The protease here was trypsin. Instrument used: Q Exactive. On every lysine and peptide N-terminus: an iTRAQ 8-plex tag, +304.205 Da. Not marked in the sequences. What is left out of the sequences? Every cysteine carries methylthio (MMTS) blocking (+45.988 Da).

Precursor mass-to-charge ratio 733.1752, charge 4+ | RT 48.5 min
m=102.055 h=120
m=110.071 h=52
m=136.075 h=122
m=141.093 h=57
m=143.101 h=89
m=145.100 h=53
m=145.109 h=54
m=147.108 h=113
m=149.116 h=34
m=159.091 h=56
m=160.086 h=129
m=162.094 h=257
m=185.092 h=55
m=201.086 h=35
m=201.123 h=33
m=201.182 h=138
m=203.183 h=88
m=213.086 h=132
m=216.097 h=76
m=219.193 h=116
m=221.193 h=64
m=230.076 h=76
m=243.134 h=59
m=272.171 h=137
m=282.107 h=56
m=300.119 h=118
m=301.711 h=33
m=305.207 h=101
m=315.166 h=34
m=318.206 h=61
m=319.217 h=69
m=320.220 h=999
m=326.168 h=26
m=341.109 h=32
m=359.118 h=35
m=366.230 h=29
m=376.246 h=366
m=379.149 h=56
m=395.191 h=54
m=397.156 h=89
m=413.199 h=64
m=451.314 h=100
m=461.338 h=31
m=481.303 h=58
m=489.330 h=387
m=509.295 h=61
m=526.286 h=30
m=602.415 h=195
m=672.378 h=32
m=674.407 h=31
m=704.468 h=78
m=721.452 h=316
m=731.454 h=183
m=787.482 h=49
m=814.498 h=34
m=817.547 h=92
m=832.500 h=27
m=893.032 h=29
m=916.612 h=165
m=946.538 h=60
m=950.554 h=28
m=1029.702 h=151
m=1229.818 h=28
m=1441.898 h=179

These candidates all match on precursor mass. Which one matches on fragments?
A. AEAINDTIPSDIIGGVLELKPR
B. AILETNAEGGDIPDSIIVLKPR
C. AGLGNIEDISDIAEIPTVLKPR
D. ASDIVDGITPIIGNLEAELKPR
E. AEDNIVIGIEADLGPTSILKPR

The answer is B.

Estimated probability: 99%
Explained peaks: immonium E at 102.055; GGD internal at 230.076; y(2) at 272.171; PDS-H2O internal at 282.107; PDS internal at 300.119; DIP internal at 326.168; EGGD internal at 359.118; b(1) at 376.246; IPDS internal at 413.199; a(2) at 461.338; y(10) 3+ at 481.303; b(2) at 489.330; PDSII internal at 526.286; b(3) at 602.415; y(3) at 704.468; y(10) 2+ at 721.452; b(4) at 731.454; b(5)-H2O at 814.498; y(4) at 817.547; b(5) at 832.500; y(5) at 916.612; b(6) at 946.538; y(6) at 1029.702; y(8) at 1229.818; y(10) at 1441.898